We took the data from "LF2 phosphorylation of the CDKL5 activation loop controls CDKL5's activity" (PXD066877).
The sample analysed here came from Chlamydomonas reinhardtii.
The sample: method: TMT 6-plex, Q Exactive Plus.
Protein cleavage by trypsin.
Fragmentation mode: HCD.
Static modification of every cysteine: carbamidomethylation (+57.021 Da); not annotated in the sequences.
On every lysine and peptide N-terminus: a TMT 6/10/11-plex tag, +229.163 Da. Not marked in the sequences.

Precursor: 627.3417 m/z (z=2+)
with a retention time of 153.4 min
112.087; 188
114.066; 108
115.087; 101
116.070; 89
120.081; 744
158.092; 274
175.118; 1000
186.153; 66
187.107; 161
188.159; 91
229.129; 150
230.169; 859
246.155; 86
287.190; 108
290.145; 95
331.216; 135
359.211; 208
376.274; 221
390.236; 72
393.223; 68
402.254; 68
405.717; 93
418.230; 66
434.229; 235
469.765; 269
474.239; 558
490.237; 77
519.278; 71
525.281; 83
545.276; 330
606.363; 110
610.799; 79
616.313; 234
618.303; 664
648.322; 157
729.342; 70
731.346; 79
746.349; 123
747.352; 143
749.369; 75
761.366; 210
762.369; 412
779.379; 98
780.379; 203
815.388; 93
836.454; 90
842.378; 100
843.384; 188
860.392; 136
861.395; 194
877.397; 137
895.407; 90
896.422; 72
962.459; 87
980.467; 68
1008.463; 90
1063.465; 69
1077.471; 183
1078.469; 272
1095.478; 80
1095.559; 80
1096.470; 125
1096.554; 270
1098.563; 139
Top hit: GMTETEK
Posterior probability: 90%
Chemical formula: C47[13C]8H94N10[15N]2O18S
Precursor mass error: -4.0 ppm
Backbone bonds with an ion: 6 of 6
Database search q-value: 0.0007
Neutral mass: 1252.669 Da
Stretches of unproven order: none
Identified fragments:
intact tag	230.169
y1	376.274
b4	648.322
b6-H2O	860.392
y3	606.363
b1	287.190
y5	836.454
b5	749.369
a2	390.236
b3	519.278
b2	418.230